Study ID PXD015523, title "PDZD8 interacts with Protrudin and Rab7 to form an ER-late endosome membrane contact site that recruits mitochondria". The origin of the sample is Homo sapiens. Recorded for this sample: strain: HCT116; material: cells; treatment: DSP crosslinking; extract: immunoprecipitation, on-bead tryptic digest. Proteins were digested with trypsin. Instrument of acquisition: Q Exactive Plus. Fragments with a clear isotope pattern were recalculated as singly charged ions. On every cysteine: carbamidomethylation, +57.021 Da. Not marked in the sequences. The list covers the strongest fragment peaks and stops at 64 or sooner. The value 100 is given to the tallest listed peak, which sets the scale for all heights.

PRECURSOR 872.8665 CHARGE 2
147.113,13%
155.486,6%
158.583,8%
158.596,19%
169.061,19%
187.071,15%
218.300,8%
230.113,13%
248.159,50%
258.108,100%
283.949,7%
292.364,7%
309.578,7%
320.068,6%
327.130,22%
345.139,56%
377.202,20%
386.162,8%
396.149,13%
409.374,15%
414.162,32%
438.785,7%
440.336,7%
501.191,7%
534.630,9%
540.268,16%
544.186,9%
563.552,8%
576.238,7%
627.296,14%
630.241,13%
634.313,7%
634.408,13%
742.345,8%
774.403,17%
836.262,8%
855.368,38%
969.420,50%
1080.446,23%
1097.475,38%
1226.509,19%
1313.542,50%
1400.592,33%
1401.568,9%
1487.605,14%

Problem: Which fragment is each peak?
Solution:
y1 +K: 147.113
y2 +T: 248.159
y3 +E: 377.202
y4 +Y: 540.268
y5 +S: 627.296
y7 +NN: 855.368
y8 +N: 969.420
y9 +Q: 1097.475
y10 +E: 1226.509
y11 +S: 1313.542
y12 +S: 1400.592
y13 +S: 1487.605
b2 +[+42.0106]-SG: 187.071
b3 +A: 258.108
b4 +S: 345.139
y9-NH3: 1080.446
b2-H2O: 169.061
b4-H2O: 327.130
b5-H2O: 414.162
b6-H2O: 501.191
b7-H2O: 630.241
a3: 230.113

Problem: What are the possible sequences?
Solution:
1. [+42.0106]-SGASSSEQNNNSYETK (confidence 99%)

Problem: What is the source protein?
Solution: 6-phosphofructo-2-kinase/fructose-2,6-bisphosphatase 2 (PFKFB2, O60825), residues 2 to 17.